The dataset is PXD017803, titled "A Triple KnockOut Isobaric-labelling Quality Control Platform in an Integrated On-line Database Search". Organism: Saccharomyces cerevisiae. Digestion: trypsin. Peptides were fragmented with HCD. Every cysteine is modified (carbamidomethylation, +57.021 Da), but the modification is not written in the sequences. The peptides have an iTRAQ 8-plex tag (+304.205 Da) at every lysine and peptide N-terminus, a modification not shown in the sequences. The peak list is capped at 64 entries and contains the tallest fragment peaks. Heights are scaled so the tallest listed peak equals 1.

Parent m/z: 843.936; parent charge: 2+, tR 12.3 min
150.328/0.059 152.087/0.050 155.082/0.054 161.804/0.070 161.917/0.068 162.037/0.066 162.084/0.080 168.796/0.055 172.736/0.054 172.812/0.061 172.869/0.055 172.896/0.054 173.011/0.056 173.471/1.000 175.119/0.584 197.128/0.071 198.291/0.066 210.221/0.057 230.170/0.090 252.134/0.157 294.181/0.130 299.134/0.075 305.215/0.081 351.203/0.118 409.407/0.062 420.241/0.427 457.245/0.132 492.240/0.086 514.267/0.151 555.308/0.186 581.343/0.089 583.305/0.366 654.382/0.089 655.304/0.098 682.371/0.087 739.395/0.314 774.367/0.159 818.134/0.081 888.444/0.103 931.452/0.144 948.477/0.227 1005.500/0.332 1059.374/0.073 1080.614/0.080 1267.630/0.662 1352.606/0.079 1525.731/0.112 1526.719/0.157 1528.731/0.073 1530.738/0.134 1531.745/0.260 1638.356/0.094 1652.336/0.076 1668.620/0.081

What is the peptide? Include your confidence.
{"DYVGPPVYTTDR": "99%"}

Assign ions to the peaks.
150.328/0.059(?) 152.087/0.050(?) 155.082/0.054(internal GP) 161.804/0.070(?) 161.917/0.068(?) 162.037/0.066(?) 162.084/0.080(?) 168.796/0.055(?) 172.736/0.054(?) 172.812/0.061(?) 172.869/0.055(?) 172.896/0.054(?) 173.011/0.056(?) 173.471/1.000(?) 175.119/0.584(y(1)) 197.128/0.071(internal PV) 198.291/0.066(?) 210.221/0.057(?) 230.170/0.090(?) 252.134/0.157(internal GPP) 294.181/0.130(internal PPV) 299.134/0.075(?) 305.215/0.081(tag ion) 351.203/0.118(internal VGPP) 409.407/0.062(?) 420.241/0.427(b(1)) 457.245/0.132(internal PPVY) 492.240/0.086(y(4)) 514.267/0.151(?) 555.308/0.186(a(2)) 581.343/0.089(?) 583.305/0.366(b(2)) 654.382/0.089(a(3)) 655.304/0.098(y(5)) 682.371/0.087(b(3)) 739.395/0.314(b(4)) 774.367/0.159(?) 818.134/0.081(?) 888.444/0.103(?) 931.452/0.144(y(8)-NH3) 948.477/0.227(y(8)) 1005.500/0.332(y(9)) 1059.374/0.073(?) 1080.614/0.080(?) 1267.630/0.662(y(11)) 1352.606/0.079(?) 1525.731/0.112(?) 1526.719/0.157(?) 1528.731/0.073(?) 1530.738/0.134(?) 1531.745/0.260(?) 1638.356/0.094(?) 1652.336/0.076(?) 1668.620/0.081(?)

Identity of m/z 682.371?
The m/z 682.371 peak is b(3), meaning the first 3 residues (DYV), charge 1+.

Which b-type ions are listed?
b1, b2, b3 and b4.